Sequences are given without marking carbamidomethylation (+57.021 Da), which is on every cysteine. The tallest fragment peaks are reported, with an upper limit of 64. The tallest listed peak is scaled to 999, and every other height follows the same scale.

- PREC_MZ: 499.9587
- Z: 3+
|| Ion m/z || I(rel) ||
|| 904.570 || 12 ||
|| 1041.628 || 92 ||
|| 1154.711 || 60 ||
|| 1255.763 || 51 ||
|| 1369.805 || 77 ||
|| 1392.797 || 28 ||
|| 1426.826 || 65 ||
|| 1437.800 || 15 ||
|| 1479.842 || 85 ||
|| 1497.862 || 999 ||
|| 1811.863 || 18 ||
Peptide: AGNTIHAILLYRR (prob. 99%)
Theoretical neutral mass: 1496.8576 Da
Precursor error: -2.2 ppm
Explained intensity: 90%
Bonds covered: 6 of 12
Observed mass: 1496.854 Da
Order taken from the database: A7-R13
Explained peaks:
904.570 → y7
1041.628 → y8 +H
1154.711 → y9 +I
1255.763 → y10 +T
1369.805 → y11 +N
1426.826 → y12 +G
1497.862 → precursor

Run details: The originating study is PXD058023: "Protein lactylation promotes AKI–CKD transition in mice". Organism(s): Mus musculus. Conditions of this sample: material: kidney. Protein cleavage by trypsin. The peptides were measured on timsTOF Pro. Charge deconvolution was applied to those fragments whose charge was readable.